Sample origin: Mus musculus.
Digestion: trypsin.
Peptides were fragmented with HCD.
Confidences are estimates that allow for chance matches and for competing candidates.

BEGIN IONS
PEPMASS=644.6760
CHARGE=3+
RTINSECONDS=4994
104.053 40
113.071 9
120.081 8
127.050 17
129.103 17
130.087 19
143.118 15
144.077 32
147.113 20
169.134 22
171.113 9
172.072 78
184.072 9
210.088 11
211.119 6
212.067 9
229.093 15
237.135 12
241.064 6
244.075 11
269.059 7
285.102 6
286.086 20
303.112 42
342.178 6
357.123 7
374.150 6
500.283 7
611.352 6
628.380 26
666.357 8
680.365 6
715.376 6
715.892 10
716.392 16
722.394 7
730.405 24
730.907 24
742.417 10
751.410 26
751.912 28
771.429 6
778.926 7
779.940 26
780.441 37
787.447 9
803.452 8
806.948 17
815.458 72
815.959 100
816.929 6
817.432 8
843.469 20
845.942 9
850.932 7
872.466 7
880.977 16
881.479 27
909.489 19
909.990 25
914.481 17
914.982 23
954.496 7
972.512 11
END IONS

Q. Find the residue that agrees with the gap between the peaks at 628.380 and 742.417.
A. The gap amounts to 114.037; the matching residue is asparagine (N) at residue mass 114.043.

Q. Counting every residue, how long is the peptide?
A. A total of 17 residues.

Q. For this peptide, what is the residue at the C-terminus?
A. Lysine (K)

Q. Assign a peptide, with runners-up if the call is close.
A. NGMAVARFLETNPRVEK
Reliability: 99%

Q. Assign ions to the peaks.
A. 104.05 (immonium M) | 120.08 (immonium F) | 129.10 (y1-H2O) | 130.09 (y1-NH3) | 143.12 (int. AV-CO) | 144.08 (a2) | 147.11 (y1) | 171.11 (int. AV) | 172.07 (b2) | 285.10 (b3-H2O) | 286.09 (b3-NH3) | 303.11 (b3) | 357.12 (b4-NH3) | 374.15 (b4) | 611.35 (y5-NH3) | 628.38 (y5) | 730.41 (y12(2+)) | 730.91 (y12(2+) 13C) | 742.42 (y6) | 771.43 (y13-NH3(2+)) | 779.94 (y13(2+)) | 780.44 (y13(2+) 13C) | 806.95 (y14-NH3(2+)) | 815.46 (y14(2+)) | 815.96 (y14(2+) 13C) | 843.47 (y7) | 872.47 (y15-NH3(2+)) | 880.98 (y15(2+)) | 881.48 (y15(2+) 13C) | 909.49 (y16(2+)) | 909.99 (y16(2+) 13C) | 954.50 (y8-H2O) | 972.51 (y8)

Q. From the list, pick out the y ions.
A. y1, y5, y6, y7, y8, y12, y13, y14, y15 and y16.